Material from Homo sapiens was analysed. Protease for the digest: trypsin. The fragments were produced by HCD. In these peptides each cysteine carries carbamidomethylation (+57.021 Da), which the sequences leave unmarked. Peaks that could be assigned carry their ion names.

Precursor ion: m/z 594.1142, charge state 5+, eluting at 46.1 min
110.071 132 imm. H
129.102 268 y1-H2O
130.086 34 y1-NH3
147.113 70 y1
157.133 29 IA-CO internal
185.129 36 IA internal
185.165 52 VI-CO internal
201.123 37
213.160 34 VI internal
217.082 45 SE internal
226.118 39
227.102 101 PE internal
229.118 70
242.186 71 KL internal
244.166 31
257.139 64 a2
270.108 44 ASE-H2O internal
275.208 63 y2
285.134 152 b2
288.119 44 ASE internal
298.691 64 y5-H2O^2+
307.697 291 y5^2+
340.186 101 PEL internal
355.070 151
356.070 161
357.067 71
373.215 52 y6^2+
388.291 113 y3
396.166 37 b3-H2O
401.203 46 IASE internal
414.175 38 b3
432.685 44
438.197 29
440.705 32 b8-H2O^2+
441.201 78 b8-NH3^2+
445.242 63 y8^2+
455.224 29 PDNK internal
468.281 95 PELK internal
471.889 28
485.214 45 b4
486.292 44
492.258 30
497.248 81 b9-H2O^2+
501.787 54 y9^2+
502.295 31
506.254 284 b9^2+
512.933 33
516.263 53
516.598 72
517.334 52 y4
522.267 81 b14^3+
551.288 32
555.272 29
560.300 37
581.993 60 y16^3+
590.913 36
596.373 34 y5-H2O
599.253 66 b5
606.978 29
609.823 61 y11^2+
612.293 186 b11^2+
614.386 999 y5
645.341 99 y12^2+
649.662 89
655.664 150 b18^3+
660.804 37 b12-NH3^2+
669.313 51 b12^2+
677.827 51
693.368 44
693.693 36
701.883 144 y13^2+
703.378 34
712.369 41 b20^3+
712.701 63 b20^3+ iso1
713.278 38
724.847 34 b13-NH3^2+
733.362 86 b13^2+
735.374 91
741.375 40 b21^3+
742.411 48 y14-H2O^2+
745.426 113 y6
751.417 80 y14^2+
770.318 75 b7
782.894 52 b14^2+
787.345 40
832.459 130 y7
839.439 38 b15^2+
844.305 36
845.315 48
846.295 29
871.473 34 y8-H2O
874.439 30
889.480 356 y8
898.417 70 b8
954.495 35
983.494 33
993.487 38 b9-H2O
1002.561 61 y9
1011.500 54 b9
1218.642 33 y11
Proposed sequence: HFEANNGKLPDNKVIASELGSMPELKK
Certainty: 99%
Modified residues: none
Elemental formula: C130H212N36O41S
Error: +0.5 ppm
Share of listed intensity explained: 78%
Backbone bonds with an ion: 22 of 26
Taxon: Homo sapiens
Observed mass: 2965.535 Da